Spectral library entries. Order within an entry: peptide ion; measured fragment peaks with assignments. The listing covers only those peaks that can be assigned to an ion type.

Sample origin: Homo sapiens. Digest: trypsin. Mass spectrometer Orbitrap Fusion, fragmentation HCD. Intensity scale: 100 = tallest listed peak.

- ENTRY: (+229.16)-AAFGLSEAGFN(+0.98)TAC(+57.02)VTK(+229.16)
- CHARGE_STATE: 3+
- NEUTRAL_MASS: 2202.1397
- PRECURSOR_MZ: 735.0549
mass, int, annotation
102.05, 10, imm. E
120.08, 40, imm. F
133.04, 7, imm. C(cam)
199.07, 8, internal-SE-H2O
217.08, 12, internal-SE
230.17, 34, whole tag
376.28, 51, y(1)
477.32, 100, y(2)
519.31, 10, b(3)
576.34, 25, b(4)
576.39, 46, y(3)
661.43, 8, a(5)
689.42, 52, b(5)
719.40, 6, y(4)-NH3
758.44, 13, b(6)-H2O
776.45, 25, b(6)
807.46, 30, y(5)
877.50, 6, a(7)
887.48, 9, b(7)-H2O
905.49, 50, b(7)
908.51, 18, y(6)
976.53, 38, b(8)
1023.54, 21, y(7)
1033.55, 56, b(9)
1180.61, 16, b(10)
1227.63, 9, y(9)
1295.64, 13, b(11)
Conf.: confident, 99%

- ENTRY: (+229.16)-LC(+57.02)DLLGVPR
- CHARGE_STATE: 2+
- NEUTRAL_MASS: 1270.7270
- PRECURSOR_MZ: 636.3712
mass, int, annotation
175.12, 33, y(1)
230.17, 100, whole tag
255.15, 71, y(2)-NH3
272.17, 25, y(2)
315.26, 20, a(1)
343.25, 27, b(1)
618.31, 85, b(3)
654.43, 79, y(6)
731.39, 31, b(4)
844.48, 27, b(5)
901.50, 87, b(6)
929.48, 34, y(8)
972.57, 15, a(7)
1000.57, 54, b(7)
Conf.: confident, 99%